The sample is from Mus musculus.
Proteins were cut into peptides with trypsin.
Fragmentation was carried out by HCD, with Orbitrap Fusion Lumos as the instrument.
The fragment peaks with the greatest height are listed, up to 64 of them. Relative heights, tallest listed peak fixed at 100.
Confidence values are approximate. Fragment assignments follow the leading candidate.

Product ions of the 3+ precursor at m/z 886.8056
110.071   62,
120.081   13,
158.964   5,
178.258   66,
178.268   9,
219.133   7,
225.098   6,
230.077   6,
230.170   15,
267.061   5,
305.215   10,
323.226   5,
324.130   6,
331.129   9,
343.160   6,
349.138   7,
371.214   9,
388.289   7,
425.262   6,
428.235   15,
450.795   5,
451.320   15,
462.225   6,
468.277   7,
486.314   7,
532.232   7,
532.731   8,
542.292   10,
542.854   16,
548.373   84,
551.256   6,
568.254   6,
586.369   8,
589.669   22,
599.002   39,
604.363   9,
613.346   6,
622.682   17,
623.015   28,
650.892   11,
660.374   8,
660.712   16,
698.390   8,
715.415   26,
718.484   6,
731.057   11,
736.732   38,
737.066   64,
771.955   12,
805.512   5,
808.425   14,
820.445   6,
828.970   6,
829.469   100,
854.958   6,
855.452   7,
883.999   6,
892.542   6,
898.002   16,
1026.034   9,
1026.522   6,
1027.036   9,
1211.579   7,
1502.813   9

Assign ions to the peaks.
110.071 (imm. H) | 219.133 (y2) | 305.215 (cleaved tag) | 324.130 (internal DHA) | 343.160 (internal LND) | 450.795 (b2^2) | 468.277 (b1) | 486.314 (b3^2) | 542.854 (b4^2) | 586.369 (b5^2) | 650.892 (b6^2) | 715.415 (b7^2) | 771.955 (b8^2) | 829.469 (b9^2) | 898.002 (b10^2) | 1211.579 (y11-18)

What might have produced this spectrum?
{"(+304.21)-YK(+304.21)AISEELDHALNDMTSI": "confident, 99%"}

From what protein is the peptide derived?
Tropomyosin alpha-1 chain (Tpm1, P58771), residues 267 to 284.

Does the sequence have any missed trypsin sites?
1 missed: after K2.

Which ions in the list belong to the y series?
y2.